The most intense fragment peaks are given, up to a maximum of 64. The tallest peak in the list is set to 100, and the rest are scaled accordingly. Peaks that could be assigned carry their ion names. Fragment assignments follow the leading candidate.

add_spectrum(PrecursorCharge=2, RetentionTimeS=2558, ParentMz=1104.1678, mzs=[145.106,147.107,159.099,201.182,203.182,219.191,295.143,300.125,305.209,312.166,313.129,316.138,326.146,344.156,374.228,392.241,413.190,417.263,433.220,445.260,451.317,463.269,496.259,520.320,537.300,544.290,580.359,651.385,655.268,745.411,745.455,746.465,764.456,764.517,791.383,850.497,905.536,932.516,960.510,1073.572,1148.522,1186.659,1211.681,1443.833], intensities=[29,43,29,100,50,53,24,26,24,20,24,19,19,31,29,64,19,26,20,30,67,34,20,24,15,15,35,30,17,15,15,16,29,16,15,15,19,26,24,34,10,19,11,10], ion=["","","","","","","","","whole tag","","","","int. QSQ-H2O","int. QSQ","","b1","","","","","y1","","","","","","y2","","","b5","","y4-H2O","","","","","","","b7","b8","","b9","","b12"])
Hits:
1. (itraq8)-SAGPQSQLLASVIAEK(itraq8) (confidence 99%)
Modifications: an iTRAQ 8-plex tag on the N-terminus and an iTRAQ 8-plex tag on K16; Formula: C83[13C]14H167N25[15N]2O30; Theoretical neutral mass: 2206.2783 Da; Precursor error: +19.4 ppm; Matched intensity: 30%; Backbone bonds with an ion: 8 of 15; Source protein: Beta-adducin (Add2, Q05764); Residues: 512-527; Organism: Rattus norvegicus; Residues whose order the peaks leave open: A2-Q5, S6-Q7, A10-V12, I13-A14

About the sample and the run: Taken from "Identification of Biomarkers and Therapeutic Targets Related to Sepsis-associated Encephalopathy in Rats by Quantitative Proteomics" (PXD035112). The sample analysed here came from Rattus norvegicus. Sample details: strain: Sprague-Dawley; material: whole brain tissue; time: 24 h after surgery; mixed groups: cecal ligation and puncture sepsis and sham surgery. The sample was digested using trypsin. Tandem mass spectra were obtained on TripleTOF 5600.